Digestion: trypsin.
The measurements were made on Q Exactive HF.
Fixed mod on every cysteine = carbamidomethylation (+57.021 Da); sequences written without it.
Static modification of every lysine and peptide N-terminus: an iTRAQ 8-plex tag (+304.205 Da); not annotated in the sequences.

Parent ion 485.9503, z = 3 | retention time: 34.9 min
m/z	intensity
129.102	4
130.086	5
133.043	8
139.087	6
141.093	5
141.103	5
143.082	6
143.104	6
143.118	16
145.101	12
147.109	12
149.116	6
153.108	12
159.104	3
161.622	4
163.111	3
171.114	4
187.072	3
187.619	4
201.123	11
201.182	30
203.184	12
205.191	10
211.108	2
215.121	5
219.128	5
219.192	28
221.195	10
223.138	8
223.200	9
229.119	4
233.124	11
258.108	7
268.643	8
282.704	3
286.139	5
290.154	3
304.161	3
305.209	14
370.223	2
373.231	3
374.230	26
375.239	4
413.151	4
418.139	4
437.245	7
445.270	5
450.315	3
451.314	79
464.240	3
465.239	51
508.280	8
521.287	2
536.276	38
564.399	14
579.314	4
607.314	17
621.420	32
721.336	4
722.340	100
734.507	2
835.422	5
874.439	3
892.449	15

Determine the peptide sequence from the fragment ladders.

The neutral mass is 1454.829 Da for the 3+ precursor at m/z 485.9503.

y ions in order from the C-terminus, measured from water plus a proton (19.018):
y1 451.314: +432.296 = K(+304.21)
y2 564.399: +113.085 = L/I
y3 621.420: +57.021 = G
y4 734.507: +113.087 = L/I
Gap from the last y ion to MH+: 721.33 = an open gap

Stepping through the b ions from the N-terminus, beginning from a proton (1.007):
b1 465.239: +464.232 = C(+57.02) with the terminal +304.21
b2 536.276: +71.037 = A
b3 607.314: +71.038 = A
b4 722.340: +115.026 = D
b5 835.422: +113.082 = L/I
b6 892.449: +57.027 = G
Mass difference, last b ion to MH+ minus H2O: 545.38 = maybe K(+304.21) + L/I; order not shown

Record: peptide CAADLGLK, matched; mass 1454.838 Da, calculated. Caveat: nothing in these steps tells L from I.

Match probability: 0.99
Peak assignments:
  451.314 y1
  564.399 y2
  282.704 y2^2+
  621.420 y3
  734.507 y4
  465.239 b1
  536.276 b2
  607.314 b3
  722.340 b4
  835.422 b5
  892.449 b6
  874.439 b6-18
  437.245 a1
  508.280 a2
  579.314 a3
  143.082 int. AA
  143.118 int. LG-28
  171.114 int. LG
  187.072 int. AD
  201.123 int. DL-28
  229.119 int. DL
  258.108 int. AAD
  286.139 int. DLG
  133.043 immonium C(cam)
  305.209 tag ion